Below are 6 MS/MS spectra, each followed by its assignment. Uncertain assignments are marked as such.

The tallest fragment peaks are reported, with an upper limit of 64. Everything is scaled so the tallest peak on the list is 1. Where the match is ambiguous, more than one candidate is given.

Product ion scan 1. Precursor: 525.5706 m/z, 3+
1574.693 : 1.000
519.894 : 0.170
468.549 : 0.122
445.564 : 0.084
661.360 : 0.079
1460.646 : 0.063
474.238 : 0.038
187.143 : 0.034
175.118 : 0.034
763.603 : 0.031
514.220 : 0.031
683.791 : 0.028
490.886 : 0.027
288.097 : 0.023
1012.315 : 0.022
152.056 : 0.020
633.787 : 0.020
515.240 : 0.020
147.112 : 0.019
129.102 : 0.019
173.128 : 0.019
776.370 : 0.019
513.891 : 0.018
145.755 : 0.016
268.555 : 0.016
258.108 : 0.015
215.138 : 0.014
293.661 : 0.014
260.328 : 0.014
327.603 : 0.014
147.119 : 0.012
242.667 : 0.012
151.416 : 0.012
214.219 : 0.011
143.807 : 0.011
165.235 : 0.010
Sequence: NGHVEIIANDQGNR plus a calcium ion in place of two protons (+37.947 Da), site not determined
Match confidence: 40%
Measured neutral mass: 1573.690 Da
Fragment ions: y1 175.118, b5^2 288.097, y12^3 468.549, y4 474.238, precursor-NH3^3 519.894, y11^2 633.787, y13 1460.646, precursor 1574.693

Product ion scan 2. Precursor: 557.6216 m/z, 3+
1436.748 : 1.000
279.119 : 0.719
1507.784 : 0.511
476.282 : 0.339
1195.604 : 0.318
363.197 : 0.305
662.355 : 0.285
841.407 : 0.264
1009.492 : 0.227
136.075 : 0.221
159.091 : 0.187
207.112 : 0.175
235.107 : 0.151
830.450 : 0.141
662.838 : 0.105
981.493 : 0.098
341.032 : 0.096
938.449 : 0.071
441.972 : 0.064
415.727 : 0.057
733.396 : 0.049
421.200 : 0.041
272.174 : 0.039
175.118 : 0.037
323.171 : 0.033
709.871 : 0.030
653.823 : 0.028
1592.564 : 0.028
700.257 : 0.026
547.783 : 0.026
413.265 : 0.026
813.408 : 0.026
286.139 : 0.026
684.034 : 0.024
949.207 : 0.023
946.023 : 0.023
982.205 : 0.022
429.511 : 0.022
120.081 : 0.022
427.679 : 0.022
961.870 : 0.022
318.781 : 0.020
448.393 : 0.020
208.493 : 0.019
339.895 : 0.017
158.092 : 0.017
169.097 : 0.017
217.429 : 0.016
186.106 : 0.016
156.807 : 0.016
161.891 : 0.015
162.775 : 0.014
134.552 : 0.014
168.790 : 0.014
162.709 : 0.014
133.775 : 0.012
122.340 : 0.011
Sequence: YALQTLEPAWITSR with a sodium ion in place of a proton (+21.982 Da); the site is not settled
Match confidence: 90%
Measured neutral mass: 1669.843 Da
Fragment ions: imm(Y) 136.075, y1-NH3 158.092, imm(W) 159.091, int(PA) 169.097, y1 175.118, a2 207.112, b2 235.107, y5-NH3^2 323.171, y3 363.197, y7^2 415.727, y4 476.282, y9^2 547.783, y11-NH3^2 653.823, y5 662.355, y12-H2O^2 709.871, y6 733.396, a7 813.408, y7 830.450, b7 841.407, b8 938.449, a9 981.493, b9 1009.492, y10 1195.604, y12 1436.748, y13 1507.784

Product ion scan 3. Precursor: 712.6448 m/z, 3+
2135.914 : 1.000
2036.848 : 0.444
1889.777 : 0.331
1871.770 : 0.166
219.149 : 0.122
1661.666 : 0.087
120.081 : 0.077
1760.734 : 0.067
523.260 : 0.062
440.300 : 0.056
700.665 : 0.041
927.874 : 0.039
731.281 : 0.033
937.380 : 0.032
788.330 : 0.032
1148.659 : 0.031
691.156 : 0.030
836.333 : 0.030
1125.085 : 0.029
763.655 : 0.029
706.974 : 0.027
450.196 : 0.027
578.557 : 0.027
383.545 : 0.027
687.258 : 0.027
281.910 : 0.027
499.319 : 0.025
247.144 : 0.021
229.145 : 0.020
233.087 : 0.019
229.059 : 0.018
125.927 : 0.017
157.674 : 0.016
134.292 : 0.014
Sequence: VFEVSLADLQNDEDNAYR with a calcium ion in place of two protons (+37.947 Da) (unlocalised)
Match confidence: 40%
Measured neutral mass: 2134.913 Da
Fragment ions: imm(F) 120.081, a2 219.149, b2 247.144, y4 523.260, precursor-NH3^3 706.974, y12^2 731.281, y14 1661.666, y15 1760.734, y16-H2O 1871.770, y16 1889.777, y17 2036.848, precursor 2135.914

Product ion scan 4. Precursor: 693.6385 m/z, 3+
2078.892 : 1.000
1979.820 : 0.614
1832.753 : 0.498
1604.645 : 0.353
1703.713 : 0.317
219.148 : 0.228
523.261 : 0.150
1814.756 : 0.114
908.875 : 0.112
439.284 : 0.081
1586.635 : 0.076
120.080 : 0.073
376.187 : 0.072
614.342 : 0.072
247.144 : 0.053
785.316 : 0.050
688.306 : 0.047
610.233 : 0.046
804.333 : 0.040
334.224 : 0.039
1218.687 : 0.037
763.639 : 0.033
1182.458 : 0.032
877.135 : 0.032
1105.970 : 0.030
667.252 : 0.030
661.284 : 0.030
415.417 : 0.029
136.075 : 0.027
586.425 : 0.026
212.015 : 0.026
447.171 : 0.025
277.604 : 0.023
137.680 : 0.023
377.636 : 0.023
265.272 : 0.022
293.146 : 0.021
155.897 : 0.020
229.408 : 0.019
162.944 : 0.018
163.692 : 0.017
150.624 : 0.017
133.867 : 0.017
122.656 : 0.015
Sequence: VFEVSLADLQGDEDNAYR and a calcium ion in place of two protons (+37.947 Da), position not fixed by the fragments
Match confidence: 30%
Measured neutral mass: 2077.894 Da
Fragment ions: imm(F) 120.080, imm(Y) 136.075, a2 219.148, b2 247.144, b3 376.187, y4 523.261, y11^2 667.252, y14-H2O 1586.635, y14 1604.645, y15 1703.713, y16-H2O 1814.756, y16 1832.753, y17 1979.820, precursor 2078.892

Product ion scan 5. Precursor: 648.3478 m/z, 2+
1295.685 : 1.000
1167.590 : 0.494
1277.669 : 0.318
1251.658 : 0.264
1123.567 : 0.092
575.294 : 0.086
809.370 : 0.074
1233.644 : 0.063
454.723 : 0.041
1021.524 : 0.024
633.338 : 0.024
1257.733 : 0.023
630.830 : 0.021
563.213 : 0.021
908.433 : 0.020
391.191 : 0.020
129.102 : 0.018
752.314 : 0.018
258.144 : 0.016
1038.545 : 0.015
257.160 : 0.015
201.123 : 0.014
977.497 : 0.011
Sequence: SIVGATLEVIQK and a calcium ion in place of two protons (+37.947 Da), position not fixed by the fragments
Match confidence: 40%
Other contenders: KEYIKSWWR [5%]
Another sequence also explains some of the peaks.
Measured neutral mass: 1294.681 Da
Fragment ions (first sequence): y1-H2O 129.102, b2 201.123, y2-H2O 257.160, y2-NH3 258.144, b8 809.370, b9 908.433, b10 1021.524, precursor 1295.685

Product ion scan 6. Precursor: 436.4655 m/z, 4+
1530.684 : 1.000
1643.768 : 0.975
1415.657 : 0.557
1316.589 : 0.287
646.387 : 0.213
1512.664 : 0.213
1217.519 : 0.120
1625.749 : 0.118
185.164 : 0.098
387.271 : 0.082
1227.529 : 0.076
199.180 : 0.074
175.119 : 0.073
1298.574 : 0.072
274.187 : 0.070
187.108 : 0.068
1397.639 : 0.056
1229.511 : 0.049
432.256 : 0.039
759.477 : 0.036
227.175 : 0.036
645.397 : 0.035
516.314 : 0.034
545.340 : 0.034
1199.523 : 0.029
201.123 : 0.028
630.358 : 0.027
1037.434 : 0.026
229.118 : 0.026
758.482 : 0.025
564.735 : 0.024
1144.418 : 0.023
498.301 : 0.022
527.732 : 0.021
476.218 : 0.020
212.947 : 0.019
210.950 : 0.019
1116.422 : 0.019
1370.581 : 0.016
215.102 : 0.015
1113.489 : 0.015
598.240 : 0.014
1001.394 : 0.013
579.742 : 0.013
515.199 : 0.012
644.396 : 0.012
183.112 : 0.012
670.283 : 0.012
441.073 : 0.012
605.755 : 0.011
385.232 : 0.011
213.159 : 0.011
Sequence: no peptide assigned
Measured neutral mass: 1741.833 Da

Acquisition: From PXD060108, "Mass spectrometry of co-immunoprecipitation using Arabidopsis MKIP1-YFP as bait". The biological material was derived from Arabidopsis thaliana. Cleaved with trypsin. The spectra were recorded on Q Exactive. Multiply charged fragments may be listed at their singly charged m/z, since the data were charge-deconvoluted.